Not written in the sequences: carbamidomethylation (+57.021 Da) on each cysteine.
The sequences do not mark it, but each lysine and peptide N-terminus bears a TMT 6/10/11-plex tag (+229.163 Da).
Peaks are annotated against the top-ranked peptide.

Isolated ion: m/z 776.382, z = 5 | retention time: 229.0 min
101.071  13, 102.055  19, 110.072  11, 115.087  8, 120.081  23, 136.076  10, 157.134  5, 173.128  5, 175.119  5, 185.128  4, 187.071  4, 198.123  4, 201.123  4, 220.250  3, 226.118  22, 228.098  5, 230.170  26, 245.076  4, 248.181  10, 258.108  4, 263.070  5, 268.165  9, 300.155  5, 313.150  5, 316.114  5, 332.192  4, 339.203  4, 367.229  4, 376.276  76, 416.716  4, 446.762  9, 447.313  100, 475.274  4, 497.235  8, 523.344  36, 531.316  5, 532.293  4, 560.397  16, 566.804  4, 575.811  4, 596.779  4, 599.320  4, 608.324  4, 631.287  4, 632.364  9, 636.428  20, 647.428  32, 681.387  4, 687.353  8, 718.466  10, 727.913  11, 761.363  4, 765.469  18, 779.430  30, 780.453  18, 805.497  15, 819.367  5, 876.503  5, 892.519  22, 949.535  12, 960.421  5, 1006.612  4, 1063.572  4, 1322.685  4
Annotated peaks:
376.276  y1 +K
447.313  y2 +A
560.397  y3 +L
647.428  y4 +S
718.466  y5 +A
805.497  y6 +S
367.229  b1 +H
681.387  b4 +LSN
780.453  b5 +V
596.779  b9++
1063.572  y19-H3PO4++
332.192  b4-H2O++
631.287  b10-H2O++
157.134  internal-LA-CO
173.128  internal-LS-CO
185.128  internal-LA
187.071  internal-AD
198.123  internal-PQ-CO
201.123  internal-LS
226.118  internal-PQ
245.076  internal-DE
263.070  internal-DM(ox)
300.155  internal-LAD
316.114  internal-ADE
339.203  internal-PQL
101.071  imm. Q
102.055  imm. E
110.072  imm. H
230.170  tag ion
Peptide call: HLSNVSS(ph)TGSIDM(ox)VDS(ph)PQLATLADEVSASLAK (15%); else HLSNVSS(ph)TGS(ph)IDM(ox)VDSPQLATLADEVSASLAK (15%); else HLSNVS(ph)STGSIDM(ox)VDS(ph)PQLATLADEVSASLAK (10%); else HLSNVS(ph)STGS(ph)IDM(ox)VDSPQLATLADEVSASLAK (10%)
Same sequence; the site is what is uncertain.

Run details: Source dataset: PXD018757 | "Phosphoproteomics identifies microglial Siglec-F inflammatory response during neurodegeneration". This sample is of Mus musculus origin. The sample: method: TMT labelled, phosphopeptide enrichment, LC-MS/MS. Enzyme: trypsin. Fragmentation mode: HCD.